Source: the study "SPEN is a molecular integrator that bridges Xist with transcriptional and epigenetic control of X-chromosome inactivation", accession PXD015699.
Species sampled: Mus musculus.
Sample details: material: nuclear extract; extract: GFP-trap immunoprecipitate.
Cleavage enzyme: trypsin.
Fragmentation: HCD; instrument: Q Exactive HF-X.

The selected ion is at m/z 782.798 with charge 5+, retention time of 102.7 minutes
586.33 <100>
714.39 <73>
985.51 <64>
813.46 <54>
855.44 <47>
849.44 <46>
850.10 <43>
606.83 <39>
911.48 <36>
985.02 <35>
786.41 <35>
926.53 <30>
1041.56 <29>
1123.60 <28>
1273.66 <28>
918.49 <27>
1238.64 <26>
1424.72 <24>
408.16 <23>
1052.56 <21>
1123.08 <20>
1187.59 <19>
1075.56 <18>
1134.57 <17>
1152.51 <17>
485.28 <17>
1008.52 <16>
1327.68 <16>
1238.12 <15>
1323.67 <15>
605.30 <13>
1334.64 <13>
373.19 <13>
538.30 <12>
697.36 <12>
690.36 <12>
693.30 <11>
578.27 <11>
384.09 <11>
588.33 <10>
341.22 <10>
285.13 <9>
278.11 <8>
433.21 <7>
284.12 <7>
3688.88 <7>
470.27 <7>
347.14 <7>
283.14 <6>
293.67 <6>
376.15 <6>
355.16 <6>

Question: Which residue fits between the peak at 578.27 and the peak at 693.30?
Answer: The gap is 115.03, which matches aspartate (D), residue mass 115.03.

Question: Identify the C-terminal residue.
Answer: R, arginine.

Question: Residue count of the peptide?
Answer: The peptide has 33 residues.

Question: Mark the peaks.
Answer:
y9(2+) 538.30
y10(2+) +H 606.83
y11 +D 1327.68
y12 +P 1424.72
y13(2+) +F 786.41
y15(2+) +IH 911.48
y16(2+) +F 985.02
y17(2+) +L 1041.56
y18(2+) +Y 1123.08
y19(2+) +E 1187.59
y20(2+) +T 1238.12
y21(2+) +A 1273.66
y21(3+) 849.44
b3 +MEF 408.16
b5 +LG 578.27
b6 +D 693.30
b10 1152.51
QLV internal 341.22
IMQ internal 373.19
FLGD internal 433.21
y16(2+)+i 985.51

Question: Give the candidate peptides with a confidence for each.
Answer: MEFLGDSIMQLVATEYLFIHFPDHHEGHLTLLR
How sure: high
Other contenders: -

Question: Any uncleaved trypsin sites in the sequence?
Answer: There are none.